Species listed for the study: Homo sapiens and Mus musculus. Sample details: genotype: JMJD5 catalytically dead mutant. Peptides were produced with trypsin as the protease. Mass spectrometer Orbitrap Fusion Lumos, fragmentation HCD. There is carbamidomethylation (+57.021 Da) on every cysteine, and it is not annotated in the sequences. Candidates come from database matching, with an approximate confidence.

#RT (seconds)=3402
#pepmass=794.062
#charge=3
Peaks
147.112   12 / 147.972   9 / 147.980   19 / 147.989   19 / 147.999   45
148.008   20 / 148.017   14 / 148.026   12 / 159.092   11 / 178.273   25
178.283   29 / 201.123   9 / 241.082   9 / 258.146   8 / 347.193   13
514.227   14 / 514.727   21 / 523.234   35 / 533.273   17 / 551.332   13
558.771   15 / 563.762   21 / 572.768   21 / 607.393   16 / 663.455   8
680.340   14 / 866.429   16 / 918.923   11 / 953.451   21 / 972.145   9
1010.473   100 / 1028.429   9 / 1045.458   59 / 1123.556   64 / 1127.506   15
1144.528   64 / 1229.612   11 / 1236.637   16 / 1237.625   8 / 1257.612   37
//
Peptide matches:
  QEPRFEEEVIIGSWFWAEK, probability 90%
Modifications: none | Theoretical neutral mass: 2379.1535 Da | Source protein: G-protein coupled receptor-associated sorting protein 2 (GPRASP2, Q96D09) | Species: Homo sapiens | Measured neutral mass: 2379.164 Da
Explained peaks: y(8)+ 1010.473 | y(9)+ 1123.556 | b(9)+ 1144.528 | b(8)+ 1045.458 | b(10)+ 1257.612 | b(8)++ 523.234 | b(9)-H2O++ 563.762 | b(9)++ 572.768 | y(7)+ 953.451 | y(4)+ 533.273 | y(10)+ 1236.637 | b(9)-NH3+ 1127.506 | y(5)+ 680.340 | b(8)-H2O++ 514.227 | y(3)+ 347.193 | y(1)+ 147.112 | a(10)+ 1229.612 | imm W 159.092 | b(8)-NH3+ 1028.429 | b(2)-NH3+ 241.082 | y(2)-H2O+ 258.146